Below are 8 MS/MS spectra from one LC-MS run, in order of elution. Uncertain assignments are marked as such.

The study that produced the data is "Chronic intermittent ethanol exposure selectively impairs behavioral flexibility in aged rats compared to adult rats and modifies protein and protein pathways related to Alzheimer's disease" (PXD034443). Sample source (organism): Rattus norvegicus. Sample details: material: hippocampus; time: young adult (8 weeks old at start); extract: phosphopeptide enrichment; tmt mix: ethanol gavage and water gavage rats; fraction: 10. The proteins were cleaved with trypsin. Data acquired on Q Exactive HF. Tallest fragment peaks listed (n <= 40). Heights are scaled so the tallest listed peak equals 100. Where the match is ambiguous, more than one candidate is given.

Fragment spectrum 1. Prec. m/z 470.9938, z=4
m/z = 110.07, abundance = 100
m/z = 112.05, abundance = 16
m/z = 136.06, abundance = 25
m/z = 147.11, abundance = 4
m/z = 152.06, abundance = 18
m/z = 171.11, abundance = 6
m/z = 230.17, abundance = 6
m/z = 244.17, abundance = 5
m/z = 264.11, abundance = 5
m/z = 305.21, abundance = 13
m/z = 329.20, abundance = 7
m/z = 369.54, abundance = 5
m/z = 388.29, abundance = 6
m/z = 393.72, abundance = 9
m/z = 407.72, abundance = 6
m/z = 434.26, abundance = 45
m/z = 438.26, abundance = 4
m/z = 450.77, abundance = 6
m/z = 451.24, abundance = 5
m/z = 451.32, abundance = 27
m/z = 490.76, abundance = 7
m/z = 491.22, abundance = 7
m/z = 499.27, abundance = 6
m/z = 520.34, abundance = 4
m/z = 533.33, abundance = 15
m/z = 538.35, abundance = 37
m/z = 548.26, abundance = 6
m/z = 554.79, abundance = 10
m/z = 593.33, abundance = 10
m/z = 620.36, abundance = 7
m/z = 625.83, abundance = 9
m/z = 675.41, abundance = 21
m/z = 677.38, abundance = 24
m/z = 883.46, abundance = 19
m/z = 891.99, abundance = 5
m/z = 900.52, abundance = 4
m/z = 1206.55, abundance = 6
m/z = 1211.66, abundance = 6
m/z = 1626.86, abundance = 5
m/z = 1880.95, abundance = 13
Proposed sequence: [+304.2071]-EVSGHS[+79.9663]PQHSK[+304.2071], confident, 99%
Calculated mass: 1879.9439 Da
Precursor error: +1.2 ppm
Source protein: Sharpin (Sharpin, Q9EQL9)
Labelled peaks:
immonium H	110.07
whole tag	305.21
y3-H2O++	329.20
y4-NH3++	393.72
b5++	407.72
b1	434.26
y5++	450.77
y1	451.32
b7-H3PO4++	490.76
b6++	491.22
y2-H2O	520.34
b2	533.33
y2	538.35
b8-H3PO4++	554.79
b3	620.36
y9-H3PO4++	625.83
y3	675.41
b4	677.38
b6-H3PO4	883.46
y5	900.52
b8	1206.55
parent	1880.95

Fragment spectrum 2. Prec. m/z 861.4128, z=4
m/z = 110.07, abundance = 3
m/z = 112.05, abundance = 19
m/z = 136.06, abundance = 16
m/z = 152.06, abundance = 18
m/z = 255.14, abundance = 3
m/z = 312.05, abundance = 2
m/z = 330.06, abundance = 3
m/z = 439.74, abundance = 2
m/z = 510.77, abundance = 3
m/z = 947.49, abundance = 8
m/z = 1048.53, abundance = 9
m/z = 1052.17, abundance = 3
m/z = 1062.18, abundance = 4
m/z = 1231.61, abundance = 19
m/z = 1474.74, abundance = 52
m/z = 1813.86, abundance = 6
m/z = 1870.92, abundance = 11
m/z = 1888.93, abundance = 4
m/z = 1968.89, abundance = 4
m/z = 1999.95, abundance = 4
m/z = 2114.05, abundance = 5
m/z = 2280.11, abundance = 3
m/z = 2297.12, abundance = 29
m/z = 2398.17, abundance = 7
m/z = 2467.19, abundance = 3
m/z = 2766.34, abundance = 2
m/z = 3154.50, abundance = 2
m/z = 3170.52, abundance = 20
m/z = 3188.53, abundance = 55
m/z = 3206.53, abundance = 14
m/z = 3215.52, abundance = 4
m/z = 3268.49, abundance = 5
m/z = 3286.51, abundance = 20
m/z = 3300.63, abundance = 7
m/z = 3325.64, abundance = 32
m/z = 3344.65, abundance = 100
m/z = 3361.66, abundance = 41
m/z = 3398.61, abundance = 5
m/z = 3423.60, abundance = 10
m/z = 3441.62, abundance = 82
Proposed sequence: [+304.2071]-GSESGRS[+79.9663]TPSLSVHSDSRPPSSTYQQAPR, possible, 60%; [+304.2071]-GSESGRST[+79.9663]PSLSVHSDSRPPSSTYQQAPR, unlikely, 20%; none of these, unlikely, 20%
Localization is not certain.
Source protein: Actin-binding LIM protein 2 (Ablim2, Q6KC51)
Labelled peaks (top candidate):
immonium H	110.07
y2-NH3	255.14
b6++	439.74
b7-H3PO4	947.49
b8-H3PO4	1048.53
y11	1231.61
y13	1474.74
y16	1813.86
b16-H3PO4	1870.92
b16	1968.89
y18	1999.95
b18-H3PO4	2114.05
y21-NH3	2280.11
y21	2297.12
y22	2398.17
y23-H3PO4	2467.19
b28-H3PO4	3170.52
b28	3268.49

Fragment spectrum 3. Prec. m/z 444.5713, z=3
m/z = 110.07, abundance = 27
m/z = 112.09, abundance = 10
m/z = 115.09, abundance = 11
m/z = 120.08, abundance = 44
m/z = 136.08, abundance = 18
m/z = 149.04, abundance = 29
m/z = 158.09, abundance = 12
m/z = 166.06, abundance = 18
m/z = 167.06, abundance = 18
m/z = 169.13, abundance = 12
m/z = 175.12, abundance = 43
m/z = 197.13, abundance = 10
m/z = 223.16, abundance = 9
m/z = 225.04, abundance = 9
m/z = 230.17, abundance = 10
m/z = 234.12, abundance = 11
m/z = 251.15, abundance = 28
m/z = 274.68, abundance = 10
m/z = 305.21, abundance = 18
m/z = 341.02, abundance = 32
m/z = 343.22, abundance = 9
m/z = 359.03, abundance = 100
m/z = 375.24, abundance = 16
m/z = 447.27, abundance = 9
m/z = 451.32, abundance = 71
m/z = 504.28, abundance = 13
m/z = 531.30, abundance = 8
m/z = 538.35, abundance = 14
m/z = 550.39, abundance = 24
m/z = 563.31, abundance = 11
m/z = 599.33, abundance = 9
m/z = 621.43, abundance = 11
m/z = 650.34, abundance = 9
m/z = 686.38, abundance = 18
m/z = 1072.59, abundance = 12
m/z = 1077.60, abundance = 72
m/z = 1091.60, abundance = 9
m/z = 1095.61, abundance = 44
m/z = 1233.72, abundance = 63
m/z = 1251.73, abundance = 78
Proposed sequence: [+304.2071]-SRS[+79.9663]LESLR, probable, 85%; [+304.2071]-S[+79.9663]RSLESLR, unlikely, 5%
Localization is not certain.
Calculated mass: 1330.6931 Da
Precursor error: -0.7 ppm
Source protein: Rho guanine nucleotide exchange factor 4 (Arhgef4, A0ABK0LPM7)
Labelled peaks (top candidate):
immonium R-NH3	112.09
y1-NH3	158.09
y1	175.12
b2++	274.68
whole tag	305.21
y3	375.24
y4	504.28
y6-H3PO4	686.38

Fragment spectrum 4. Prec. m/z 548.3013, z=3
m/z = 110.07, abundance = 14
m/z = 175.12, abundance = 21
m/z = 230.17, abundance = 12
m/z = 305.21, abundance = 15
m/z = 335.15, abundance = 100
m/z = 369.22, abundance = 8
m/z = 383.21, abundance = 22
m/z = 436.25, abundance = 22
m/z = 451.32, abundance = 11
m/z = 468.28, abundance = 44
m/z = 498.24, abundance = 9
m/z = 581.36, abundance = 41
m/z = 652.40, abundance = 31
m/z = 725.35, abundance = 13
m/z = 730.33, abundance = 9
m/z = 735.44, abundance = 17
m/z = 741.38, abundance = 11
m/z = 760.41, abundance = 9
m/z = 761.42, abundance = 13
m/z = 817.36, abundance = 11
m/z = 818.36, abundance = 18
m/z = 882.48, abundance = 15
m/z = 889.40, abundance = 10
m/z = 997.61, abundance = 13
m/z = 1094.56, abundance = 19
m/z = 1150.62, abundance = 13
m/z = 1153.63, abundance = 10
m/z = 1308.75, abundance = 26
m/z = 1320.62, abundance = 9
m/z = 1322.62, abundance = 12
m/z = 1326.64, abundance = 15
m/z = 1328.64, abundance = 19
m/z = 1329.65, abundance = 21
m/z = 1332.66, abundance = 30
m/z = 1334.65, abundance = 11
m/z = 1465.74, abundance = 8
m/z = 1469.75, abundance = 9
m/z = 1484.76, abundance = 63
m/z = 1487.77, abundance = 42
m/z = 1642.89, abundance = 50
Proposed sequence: [+304.2071]-MLPDK[+304.2071]DC[+57.0215]R, confident, 99%
Calculated mass: 1641.8828 Da
Precursor error: -0.4 ppm
Labelled peaks:
y1	175.12
whole tag	305.21
y2	335.15
b1	436.25
internal PDK[+304.2071]D	760.41
b4	761.42
y4	882.48
y6	1094.56
b6	1308.75
parent	1642.89
Likely co-fragmented peptide: [+304.2071]-YLATASTMDHAR, charge 3, m/z 547.62; its peaks: y3 383.21, y4 498.24, b2 581.36, b3 652.40, y6 730.33, y7 817.36

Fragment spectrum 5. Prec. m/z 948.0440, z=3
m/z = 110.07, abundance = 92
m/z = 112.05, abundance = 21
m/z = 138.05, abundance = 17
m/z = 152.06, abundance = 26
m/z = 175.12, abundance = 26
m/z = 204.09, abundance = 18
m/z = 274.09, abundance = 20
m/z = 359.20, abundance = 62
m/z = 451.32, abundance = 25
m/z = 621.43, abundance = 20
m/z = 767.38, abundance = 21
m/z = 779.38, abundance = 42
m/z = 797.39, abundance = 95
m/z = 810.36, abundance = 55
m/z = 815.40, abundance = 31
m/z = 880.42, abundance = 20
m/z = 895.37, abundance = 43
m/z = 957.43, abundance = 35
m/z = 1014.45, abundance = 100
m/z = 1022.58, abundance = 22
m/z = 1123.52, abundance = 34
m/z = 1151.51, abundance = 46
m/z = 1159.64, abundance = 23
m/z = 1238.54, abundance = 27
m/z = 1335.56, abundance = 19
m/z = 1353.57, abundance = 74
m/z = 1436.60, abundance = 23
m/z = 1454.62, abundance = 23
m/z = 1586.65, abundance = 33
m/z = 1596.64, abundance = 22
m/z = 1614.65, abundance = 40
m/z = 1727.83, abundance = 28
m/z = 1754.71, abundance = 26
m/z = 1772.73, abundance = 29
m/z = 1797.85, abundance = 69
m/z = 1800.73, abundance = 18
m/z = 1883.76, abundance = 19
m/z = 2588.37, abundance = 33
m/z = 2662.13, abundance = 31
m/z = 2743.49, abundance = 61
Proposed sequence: [+304.2071]-EC[+57.0215]SEFGHSDTC[+57.0215]WM[+15.9949]PGQSS[+79.9663]PSR, probable, 85%; [+304.2071]-EC[+57.0215]SEFGHSDTC[+57.0215]WM[+15.9949]PGQS[+79.9663]SPSR, unlikely, 15%
Localization is not certain.
Calculated mass: 2841.1155 Da
Precursor error: -1.9 ppm
Source protein: Protocadherin 1 (Pcdh1, A0A8I5XVV3)
Labelled peaks (top candidate):
immonium H	110.07
y1	175.12
y3	359.20
y8-H3PO4	797.39
b4	810.36
y8	895.37
b5	957.43
b6	1014.45
a7	1123.52
b7	1151.51
b8	1238.54
b9-H2O	1335.56
b9	1353.57
b10-H2O	1436.60
b10	1454.62
a11	1586.65
b11-H2O	1596.64
b11	1614.65
a12	1772.73
b12	1800.73
b13-CH4SO	1883.76

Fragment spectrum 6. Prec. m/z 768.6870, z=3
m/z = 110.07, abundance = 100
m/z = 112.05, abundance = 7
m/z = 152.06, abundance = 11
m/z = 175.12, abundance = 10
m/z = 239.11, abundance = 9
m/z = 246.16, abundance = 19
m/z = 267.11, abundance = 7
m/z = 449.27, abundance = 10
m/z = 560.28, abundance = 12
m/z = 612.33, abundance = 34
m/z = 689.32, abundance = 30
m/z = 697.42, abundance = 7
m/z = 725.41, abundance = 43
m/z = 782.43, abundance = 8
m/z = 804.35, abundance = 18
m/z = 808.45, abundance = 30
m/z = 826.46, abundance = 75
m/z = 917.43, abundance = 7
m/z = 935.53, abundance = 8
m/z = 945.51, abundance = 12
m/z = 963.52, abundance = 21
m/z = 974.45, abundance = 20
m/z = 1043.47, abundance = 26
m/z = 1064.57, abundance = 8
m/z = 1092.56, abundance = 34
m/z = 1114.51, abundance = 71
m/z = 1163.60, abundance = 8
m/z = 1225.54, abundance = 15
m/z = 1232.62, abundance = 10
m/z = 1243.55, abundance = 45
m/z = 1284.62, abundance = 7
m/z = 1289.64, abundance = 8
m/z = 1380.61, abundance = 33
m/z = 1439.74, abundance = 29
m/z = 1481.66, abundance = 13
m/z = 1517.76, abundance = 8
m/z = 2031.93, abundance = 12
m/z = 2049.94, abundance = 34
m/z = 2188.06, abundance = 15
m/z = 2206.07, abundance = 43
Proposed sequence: [+304.2071]-GSYLTHEAS[+79.9663]GLDEQGEAR, confident, 99%
Calculated mass: 2303.0392 Da
Precursor error: -0.0 ppm
Source protein: Cell adhesion molecule 4 (Cadm4, Q1WIM1)
Labelled peaks:
immonium H	110.07
y1	175.12
internal TH	239.11
y2	246.16
internal HE	267.11
b2	449.27
y5	560.28
b3	612.33
y6	689.32
a4	697.42
b4	725.41
y7	804.35
b5-H2O	808.45
b5	826.46
y8	917.43
a6	935.53
b6-H2O	945.51
b6	963.52
y9	974.45
y10-H3PO4	1043.47
a7	1064.57
b7	1092.56
y11-H3PO4	1114.51
b8	1163.60
b9-H3PO4	1232.62
y12-H3PO4	1243.55
b10-H3PO4	1289.64
y13-H3PO4	1380.61
y14-H3PO4	1481.66
b12-H3PO4	1517.76

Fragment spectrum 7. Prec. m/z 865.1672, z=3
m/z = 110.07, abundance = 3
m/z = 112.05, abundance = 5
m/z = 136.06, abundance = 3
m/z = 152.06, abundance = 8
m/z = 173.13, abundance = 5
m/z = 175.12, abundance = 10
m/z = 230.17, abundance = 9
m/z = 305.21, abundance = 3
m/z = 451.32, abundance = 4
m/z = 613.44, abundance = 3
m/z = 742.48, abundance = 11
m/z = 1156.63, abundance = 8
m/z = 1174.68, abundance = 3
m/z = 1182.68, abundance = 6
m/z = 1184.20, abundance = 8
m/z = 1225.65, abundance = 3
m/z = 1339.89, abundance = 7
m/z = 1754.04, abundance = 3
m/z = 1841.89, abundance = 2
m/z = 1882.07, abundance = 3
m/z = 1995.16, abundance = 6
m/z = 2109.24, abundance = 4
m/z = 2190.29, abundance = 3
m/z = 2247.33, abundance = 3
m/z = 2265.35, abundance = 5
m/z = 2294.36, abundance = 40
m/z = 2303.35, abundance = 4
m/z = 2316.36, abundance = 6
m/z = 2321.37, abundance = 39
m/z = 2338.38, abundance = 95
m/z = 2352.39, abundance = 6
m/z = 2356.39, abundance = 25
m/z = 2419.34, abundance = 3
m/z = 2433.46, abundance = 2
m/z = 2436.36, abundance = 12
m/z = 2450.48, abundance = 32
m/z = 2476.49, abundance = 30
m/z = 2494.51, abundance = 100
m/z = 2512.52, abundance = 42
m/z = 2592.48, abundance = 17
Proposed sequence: [+304.2071]-K[+304.2071]K[+304.2071]TS[+79.9663]GNQDEILVIR, probable, 85%; none of these, unlikely, 15%
Calculated mass: 2592.4822 Da
Precursor error: -0.9 ppm
Source protein: Dynamin-1 (Dnm1, P21575)
Labelled peaks:
y1	175.12
whole tag	305.21
y5	613.44
y6	742.48
y10	1156.63
y11-H3PO4	1225.65
b4-H3PO4	1339.89
b8-H3PO4	1754.04
b11-H3PO4	2109.24

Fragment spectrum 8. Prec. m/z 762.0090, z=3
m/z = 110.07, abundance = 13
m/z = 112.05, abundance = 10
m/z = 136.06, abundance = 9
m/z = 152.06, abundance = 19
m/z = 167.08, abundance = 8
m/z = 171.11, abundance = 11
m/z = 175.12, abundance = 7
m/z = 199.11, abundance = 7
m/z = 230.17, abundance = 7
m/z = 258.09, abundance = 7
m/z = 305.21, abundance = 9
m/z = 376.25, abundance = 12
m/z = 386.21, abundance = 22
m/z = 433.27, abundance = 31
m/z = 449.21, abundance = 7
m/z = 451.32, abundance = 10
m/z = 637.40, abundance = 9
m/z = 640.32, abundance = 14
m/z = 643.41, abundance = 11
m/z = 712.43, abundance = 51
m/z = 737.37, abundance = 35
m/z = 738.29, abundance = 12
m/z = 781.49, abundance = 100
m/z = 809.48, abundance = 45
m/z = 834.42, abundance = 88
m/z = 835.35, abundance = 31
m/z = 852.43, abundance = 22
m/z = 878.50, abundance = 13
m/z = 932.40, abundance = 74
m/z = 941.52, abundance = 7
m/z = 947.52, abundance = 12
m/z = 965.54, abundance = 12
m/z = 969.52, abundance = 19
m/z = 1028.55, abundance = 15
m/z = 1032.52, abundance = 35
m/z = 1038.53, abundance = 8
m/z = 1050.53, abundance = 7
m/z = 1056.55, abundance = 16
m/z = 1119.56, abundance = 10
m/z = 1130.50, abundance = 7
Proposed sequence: [+304.2071]-AGPLS[+79.9663]PC[+57.0215]SPTPPGQS[+79.9663]PNR, confident, 99%
Calculated mass: 2283.0081 Da
Precursor error: -1.3 ppm
Source protein: LIM and calponin homology domains 1 (Limch1, A0A8I5XVC5)
Labelled peaks:
internal PT-CO	171.11
y1	175.12
internal PT	199.11
internal PC[+57.0215]	258.09
whole tag	305.21
b1	376.25
y3	386.21
b2	433.27
y6-H3PO4	640.32
b4	643.41
b5-H3PO4	712.43
y7-H3PO4	737.37
y6	738.29
b6-H3PO4	809.48
y8-H3PO4	834.42
y7	835.35
y8	932.40
b7-H3PO4	969.52
y10-H3PO4	1032.52
b8-H3PO4	1056.55
y11-H3PO4	1119.56
y10	1130.50